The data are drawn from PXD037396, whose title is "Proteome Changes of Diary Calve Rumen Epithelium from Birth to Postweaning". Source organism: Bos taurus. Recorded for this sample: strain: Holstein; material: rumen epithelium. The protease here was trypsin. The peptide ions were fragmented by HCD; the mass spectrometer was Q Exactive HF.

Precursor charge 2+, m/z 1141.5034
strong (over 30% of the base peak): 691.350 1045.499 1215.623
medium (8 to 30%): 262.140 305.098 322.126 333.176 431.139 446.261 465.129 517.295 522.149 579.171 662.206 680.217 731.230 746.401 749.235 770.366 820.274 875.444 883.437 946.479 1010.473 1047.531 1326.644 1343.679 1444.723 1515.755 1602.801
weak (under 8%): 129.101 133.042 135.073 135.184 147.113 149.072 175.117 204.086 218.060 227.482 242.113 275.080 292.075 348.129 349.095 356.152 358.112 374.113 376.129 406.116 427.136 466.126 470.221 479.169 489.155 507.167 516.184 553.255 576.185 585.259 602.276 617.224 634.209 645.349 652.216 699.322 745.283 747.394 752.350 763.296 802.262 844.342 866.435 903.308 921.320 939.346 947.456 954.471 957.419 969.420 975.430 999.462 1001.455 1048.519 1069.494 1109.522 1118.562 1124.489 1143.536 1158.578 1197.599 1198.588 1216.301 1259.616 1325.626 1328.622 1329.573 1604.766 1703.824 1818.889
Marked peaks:
* 147.11 = y1
* 262.14 = y2
* 333.18 = y3
* 446.26 = y4
* 517.30 = y5
* 645.35 = y6
* 746.40 = y7
* 875.44 = y8
* 946.48 = y9
* 1047.53 = y10
* 1118.56 = y11
* 1215.62 = y12
* 1343.68 = y13
* 1444.72 = y14
* 1515.76 = y15
* 1602.80 = y16
* 1703.82 = y17
* 305.10 = b2
* 465.13 = b3
* 522.15 = b4
* 579.17 = b5
* 680.22 = b6
* 939.35 = b9
* 129.10 = y1-H2O
* 1197.60 = y12-H2O
* 1198.59 = y12-NH3
* 1326.64 = y13-NH3
* 662.21 = b6-H2O
* 749.24 = b7-H2O
* 820.27 = b8-H2O
* 921.32 = b9-H2O
* 218.06 = internal C[Carbamidomethyl]G
* 275.08 = internal C[Carbamidomethyl]GG
* 292.08 = internal MC[Carbamidomethyl]
* 376.13 = internal C[Carbamidomethyl]GGT
* 470.22 = internal PATAE
* 133.04 = C(cam) immonium
Suggested sequence: [Acetyl]-MMC[Carbamidomethyl]GGTSATQPATAETQAIADK
Chance of being right: 99%
Formula: C91H152N26O36S3
Precursor error: -4.5 ppm
Matched intensity: 56%
Bond coverage: 20 of 21
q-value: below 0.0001
Neutral mass: 2280.992 Da